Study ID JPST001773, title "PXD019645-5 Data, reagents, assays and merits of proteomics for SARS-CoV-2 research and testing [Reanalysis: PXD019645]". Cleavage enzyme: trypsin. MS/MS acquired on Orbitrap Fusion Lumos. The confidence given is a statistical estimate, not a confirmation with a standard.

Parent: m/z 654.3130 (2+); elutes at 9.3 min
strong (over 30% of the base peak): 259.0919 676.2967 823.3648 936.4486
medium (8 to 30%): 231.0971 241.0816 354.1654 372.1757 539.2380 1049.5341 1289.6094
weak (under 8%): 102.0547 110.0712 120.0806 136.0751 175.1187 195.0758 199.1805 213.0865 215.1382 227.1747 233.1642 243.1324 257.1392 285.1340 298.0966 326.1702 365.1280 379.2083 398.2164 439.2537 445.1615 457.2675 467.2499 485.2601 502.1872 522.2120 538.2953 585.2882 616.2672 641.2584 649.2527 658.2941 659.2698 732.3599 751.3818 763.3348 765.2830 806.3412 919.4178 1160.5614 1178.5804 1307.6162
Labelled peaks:
y1+ +R 175.1187
y3+ +GF 379.2083
y4+ +C(cam) 539.2380
y5+ +H 676.2967
y6+ +F 823.3648
y7+ +I 936.4486
y8+ +L 1049.5341
y9+ +E 1178.5804
b2+ +EE 259.0919
b3+ +L 372.1757
b4+ +I 485.2601
y4-NH3+ 522.2120
y5-NH3+ 659.2698
y6-NH3+ 806.3412
y7-NH3+ 919.4178
y9-H2O+ 1160.5614
b2-H2O+ 241.0816
b3-H2O+ 354.1654
b4-H2O+ 467.2499
b6-H2O+ 751.3818
a1+ 102.0547
a2+ 231.0971
a4+ 457.2675
parent+ 1307.6162
int(LI-CO) 199.1805
int(EL-CO) 215.1382
int(LI) 227.1747
int(EL) 243.1324
int(FH-CO) 257.1392
int(FH) 285.1340
int(HC(cam)) 298.0966
int(C(cam)GF) 365.1280
int(IFH) 398.2164
int(FHC(cam)) 445.1615
int(FHC(cam)G) 502.1872
H immonium 110.0712
F immonium 120.0806
Rank 1: EELIFHC(cam)GFR (confidence 0.99)
Modified residues: carbamidomethylation on C7
Formula: C59H86N16O16S
Calculated monoisotopic mass: 1306.6128 Da
Mass error: -1.1 ppm
Intensity explained: 92%
Bonds covered: 8 of 9
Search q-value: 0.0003
Precursor neutral mass: 1306.611 Da